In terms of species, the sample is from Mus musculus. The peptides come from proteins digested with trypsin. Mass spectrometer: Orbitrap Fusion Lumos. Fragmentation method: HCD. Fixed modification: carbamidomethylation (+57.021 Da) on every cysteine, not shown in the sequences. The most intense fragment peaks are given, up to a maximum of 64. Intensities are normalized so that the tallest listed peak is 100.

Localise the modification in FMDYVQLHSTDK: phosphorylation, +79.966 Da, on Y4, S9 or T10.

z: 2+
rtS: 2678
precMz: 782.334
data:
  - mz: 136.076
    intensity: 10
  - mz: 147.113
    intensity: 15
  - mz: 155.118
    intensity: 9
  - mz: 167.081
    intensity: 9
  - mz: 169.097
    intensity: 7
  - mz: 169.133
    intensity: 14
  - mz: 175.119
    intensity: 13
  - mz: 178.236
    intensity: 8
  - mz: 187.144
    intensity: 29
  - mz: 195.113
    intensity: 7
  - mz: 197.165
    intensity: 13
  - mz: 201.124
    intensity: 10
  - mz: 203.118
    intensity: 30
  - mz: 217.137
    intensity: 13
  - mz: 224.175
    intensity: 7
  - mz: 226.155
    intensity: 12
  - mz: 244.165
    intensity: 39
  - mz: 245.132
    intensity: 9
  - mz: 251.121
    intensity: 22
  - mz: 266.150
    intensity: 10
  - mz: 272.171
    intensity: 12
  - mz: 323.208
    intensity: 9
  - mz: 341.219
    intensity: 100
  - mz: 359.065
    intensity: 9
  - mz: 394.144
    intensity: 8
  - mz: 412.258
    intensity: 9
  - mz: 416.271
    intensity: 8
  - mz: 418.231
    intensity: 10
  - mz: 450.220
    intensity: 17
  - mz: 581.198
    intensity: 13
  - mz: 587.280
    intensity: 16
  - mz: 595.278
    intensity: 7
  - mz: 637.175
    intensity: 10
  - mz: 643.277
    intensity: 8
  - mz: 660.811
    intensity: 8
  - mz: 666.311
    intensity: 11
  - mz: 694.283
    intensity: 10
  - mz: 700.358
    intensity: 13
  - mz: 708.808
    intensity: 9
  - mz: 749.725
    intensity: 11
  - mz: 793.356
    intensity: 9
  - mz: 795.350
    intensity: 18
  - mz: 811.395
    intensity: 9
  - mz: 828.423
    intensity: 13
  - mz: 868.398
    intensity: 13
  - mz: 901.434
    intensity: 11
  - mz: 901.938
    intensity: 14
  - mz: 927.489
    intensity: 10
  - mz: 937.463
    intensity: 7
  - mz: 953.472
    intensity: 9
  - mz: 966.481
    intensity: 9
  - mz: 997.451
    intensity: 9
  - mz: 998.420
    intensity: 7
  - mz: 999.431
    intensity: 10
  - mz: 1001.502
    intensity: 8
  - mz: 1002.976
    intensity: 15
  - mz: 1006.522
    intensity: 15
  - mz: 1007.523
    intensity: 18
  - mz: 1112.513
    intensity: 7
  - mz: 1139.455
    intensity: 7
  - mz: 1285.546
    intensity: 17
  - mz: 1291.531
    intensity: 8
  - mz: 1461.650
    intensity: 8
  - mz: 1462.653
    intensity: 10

Assigned site Y4: FMDY(ph)VQLHSTDK. Take y4 at 450.220, y5 at 587.280 and y6 at 700.358: this evidence fits Y4 and not S9. y4 at 450.220, y5 at 587.280 and y6 at 700.358 will fit Y4 but will not fit T10.

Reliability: secure, 99%
Peak annotations: 136.076 Imm-Y | 147.113 y1 | 251.121 a2 | 341.219 internal-VQL | 394.144 b3 | 450.220 y4 | 587.280 y5 | 637.175 b4 | 643.277 y10^2 | 700.358 y6 | 811.395 y7-NH3 | 828.423 y7 | 927.489 y8 | 1285.546 y10